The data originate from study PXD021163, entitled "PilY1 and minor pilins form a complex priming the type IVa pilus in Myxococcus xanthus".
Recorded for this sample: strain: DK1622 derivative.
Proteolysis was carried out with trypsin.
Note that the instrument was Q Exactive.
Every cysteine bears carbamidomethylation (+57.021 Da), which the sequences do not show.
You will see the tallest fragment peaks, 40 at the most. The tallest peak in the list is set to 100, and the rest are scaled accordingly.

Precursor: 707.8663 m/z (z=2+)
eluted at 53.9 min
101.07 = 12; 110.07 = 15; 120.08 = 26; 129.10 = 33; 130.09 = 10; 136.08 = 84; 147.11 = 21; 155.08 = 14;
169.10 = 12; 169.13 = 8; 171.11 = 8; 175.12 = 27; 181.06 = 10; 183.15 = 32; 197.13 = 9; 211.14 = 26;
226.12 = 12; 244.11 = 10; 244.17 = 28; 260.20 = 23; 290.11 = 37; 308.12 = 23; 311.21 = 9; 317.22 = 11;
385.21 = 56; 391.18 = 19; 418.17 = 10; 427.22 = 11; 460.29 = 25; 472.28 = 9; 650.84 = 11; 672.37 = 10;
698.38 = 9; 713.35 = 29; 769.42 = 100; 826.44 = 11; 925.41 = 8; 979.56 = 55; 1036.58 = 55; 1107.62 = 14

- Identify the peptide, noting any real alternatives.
  GSYAGPLPPDALTR (probable)

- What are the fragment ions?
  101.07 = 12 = ?; 110.07 = 15 = ?; 120.08 = 26 = ?; 129.10 = 33 = ?; 130.09 = 10 = ?; 136.08 = 84 = imm(Y); 147.11 = 21 = ?; 155.08 = 14 = int. GP;
169.10 = 12 = ?; 169.13 = 8 = ?; 171.11 = 8 = ?; 175.12 = 27 = y1; 181.06 = 10 = ?; 183.15 = 32 = int. PL-CO; 197.13 = 9 = ?; 211.14 = 26 = int. PL;
226.12 = 12 = int. AGP; 244.11 = 10 = ?; 244.17 = 28 = ?; 260.20 = 23 = ?; 290.11 = 37 = b3-H2O; 308.12 = 23 = b3; 311.21 = 9 = ?; 317.22 = 11 = ?;
385.21 = 56 = y7²⁺; 391.18 = 19 = ?; 418.17 = 10 = b5-H2O; 427.22 = 11 = ?; 460.29 = 25 = y4; 472.28 = 9 = ?; 650.84 = 11 = ?; 672.37 = 10 = y6;
698.38 = 9 = ?; 713.35 = 29 = ?; 769.42 = 100 = y7; 826.44 = 11 = ?; 925.41 = 8 = ?; 979.56 = 55 = y9; 1036.58 = 55 = y10; 1107.62 = 14 = y11

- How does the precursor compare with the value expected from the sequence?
  The m/z should be 707.8699 in theory, so the error is -5.1 ppm.